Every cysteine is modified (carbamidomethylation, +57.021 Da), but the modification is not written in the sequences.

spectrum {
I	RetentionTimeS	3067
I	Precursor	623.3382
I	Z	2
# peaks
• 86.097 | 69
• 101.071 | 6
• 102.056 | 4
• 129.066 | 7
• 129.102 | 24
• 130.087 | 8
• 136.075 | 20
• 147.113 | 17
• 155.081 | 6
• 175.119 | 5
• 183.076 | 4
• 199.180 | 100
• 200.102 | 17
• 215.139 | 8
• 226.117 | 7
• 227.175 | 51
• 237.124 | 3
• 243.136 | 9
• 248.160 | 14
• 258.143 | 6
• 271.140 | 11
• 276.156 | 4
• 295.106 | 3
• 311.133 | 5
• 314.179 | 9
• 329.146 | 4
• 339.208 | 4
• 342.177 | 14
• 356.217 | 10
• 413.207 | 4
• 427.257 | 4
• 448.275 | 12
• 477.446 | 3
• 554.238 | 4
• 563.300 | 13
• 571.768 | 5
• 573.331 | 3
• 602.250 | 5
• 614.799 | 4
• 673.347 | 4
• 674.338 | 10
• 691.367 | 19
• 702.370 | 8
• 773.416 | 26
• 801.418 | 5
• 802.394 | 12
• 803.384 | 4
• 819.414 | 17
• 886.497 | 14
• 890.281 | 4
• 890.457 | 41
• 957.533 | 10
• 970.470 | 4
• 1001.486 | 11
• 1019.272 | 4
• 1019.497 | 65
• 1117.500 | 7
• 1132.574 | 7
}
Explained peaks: y1 at 147.113; y2 at 248.160; y4 at 448.275; y5 at 563.300; y6 at 691.367; y7 at 819.414; y8 at 890.457; y9 at 1019.497; y10 at 1132.574; b2 at 227.175; b3 at 356.217; b4 at 427.257; y1-H2O at 129.102; y1-NH3 at 130.087; y6-H2O at 673.347; y6-NH3 at 674.338; y7-H2O at 801.418; y7-NH3 at 802.394; y9-H2O at 1001.486; a2 at 199.180; int(AQ) at 200.102; int(IT) at 215.139; int(LE) at 243.136; int(EAQ-H2O) at 311.133; int(EAQ) at 329.146; L/I immonium at 86.097; Q immonium at 101.071; E immonium at 102.056
Best candidate: LLEAQQDSITK [almost certain]
Bond coverage: 9 of 10
Protein: UPF0637 protein BATR1942_05100 (BATR1942_05100, A0ABN3Z907)
Location: 116-126
Measured neutral mass: 1244.662 Da
Order not fixed by the main ion series: S8-I9

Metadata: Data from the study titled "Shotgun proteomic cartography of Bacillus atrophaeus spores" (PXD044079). This one is from Bacillus atrophaeus ATCC 9372. Experimental condition: strain: ATCC 9372; material: spores; extract: SDS-PAGE single band, trypsin digest. Protein cleavage by trypsin. The mass spectrometer was Q Exactive HF.